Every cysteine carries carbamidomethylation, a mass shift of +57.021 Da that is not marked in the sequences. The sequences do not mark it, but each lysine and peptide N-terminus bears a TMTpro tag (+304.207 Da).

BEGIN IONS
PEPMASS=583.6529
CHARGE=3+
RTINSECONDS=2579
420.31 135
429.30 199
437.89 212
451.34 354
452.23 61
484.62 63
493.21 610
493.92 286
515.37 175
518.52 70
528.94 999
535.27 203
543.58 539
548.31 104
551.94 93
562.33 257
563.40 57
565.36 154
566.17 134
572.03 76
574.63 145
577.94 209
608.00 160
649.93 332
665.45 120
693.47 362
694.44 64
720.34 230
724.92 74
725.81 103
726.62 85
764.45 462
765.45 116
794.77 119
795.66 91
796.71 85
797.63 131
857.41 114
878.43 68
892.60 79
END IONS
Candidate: DDGQHQALEK
Reliability: 99%
Modifications: only the fixed ones
Elemental formula: C62[13C]14H123N17[15N]4O25
Theoretical neutral mass: 1747.9350 Da
Precursor error: +1.1 ppm
Share of listed intensity explained: 66%
Bond coverage: 7 of 9
Ions assigned:
m/z 451.34: y1 +K
m/z 693.47: y3 +LE
m/z 764.45: y4 +A
m/z 892.60: y5 +Q
m/z 515.37: y6^2+ +H
m/z 608.00: y8^2+ +GQ
m/z 665.45: y9^2+ +D
m/z 535.27: b2 +DD
m/z 720.34: b4 +GQ
m/z 857.41: b5 +H
m/z 429.30: b5^2+
m/z 493.21: b6^2+ +Q
m/z 528.94: b7^2+ +A
m/z 649.93: b9^2+ +LE
m/z 562.33: y2-18
m/z 420.31: b1 or b5-18^2+
m/z 577.94: prec-18^3+
m/z 452.23: y1 13C
m/z 694.44: y3 13C
m/z 765.45: y4 13C

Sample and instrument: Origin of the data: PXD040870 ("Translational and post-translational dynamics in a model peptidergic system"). Species of origin: Rattus norvegicus. Sample conditions: strain: Sprague Dawley; material: supraoptic nucleus (neuronal cell bodies); group: treatments mixed within TMT plex: control and 48 h water deprivation; fraction: 13. Protein cleavage by trypsin. The peptide ions were fragmented by CID; the mass spectrometer was Orbitrap Fusion Lumos. Fragments were measured at unit resolution, so match them within 0.5 m/z.